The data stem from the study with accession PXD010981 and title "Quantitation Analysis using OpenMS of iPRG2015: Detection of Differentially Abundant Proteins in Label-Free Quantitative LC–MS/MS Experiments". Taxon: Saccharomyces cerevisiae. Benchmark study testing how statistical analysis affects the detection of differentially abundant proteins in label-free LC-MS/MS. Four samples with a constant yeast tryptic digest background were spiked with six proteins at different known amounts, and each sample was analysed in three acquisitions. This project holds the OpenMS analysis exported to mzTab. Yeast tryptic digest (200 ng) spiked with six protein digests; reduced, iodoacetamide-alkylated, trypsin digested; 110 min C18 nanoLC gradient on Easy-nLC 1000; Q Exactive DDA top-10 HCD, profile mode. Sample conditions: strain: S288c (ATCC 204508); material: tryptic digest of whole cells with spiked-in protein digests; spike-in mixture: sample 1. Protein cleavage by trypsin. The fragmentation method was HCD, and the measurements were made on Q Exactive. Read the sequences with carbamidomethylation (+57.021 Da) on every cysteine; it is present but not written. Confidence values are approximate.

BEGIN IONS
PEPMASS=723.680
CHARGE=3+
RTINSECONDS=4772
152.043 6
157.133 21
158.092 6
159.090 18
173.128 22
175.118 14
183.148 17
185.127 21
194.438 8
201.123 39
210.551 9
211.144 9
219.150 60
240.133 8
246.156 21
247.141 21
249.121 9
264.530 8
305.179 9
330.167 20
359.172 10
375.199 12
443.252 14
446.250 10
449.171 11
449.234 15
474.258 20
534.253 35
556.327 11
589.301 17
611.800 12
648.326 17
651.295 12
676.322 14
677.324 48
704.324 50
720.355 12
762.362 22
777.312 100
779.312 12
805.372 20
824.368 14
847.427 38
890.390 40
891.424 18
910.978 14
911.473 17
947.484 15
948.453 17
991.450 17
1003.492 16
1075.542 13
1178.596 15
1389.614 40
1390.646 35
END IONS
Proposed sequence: FVFEKEPVSDWTDDVEAR (confidence 0.99)
Formula: C98H141N23O33 | Monoisotopic mass: 2168.0062 Da | Matched intensity: 33% | Bonds covered: 10 of 17 | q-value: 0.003 | Protein match: Pyruvate kinase 1 (CDC19, P00549) | Termini: one end was not made by the enzyme | Order taken from the database: F1-V2, F3-E6, P7-D10
Marked peaks: 158.092 = y1-NH3, 159.090 = imm. W, 175.118 = y1, 219.150 = a2, 246.156 = y2, 247.141 = b2, 375.199 = y3, 474.258 = y4, 534.253 = int. FEKE, 589.301 = y5, 704.324 = y6, 805.372 = y7, 991.450 = y8, 1178.596 = b10, 1389.614 = y12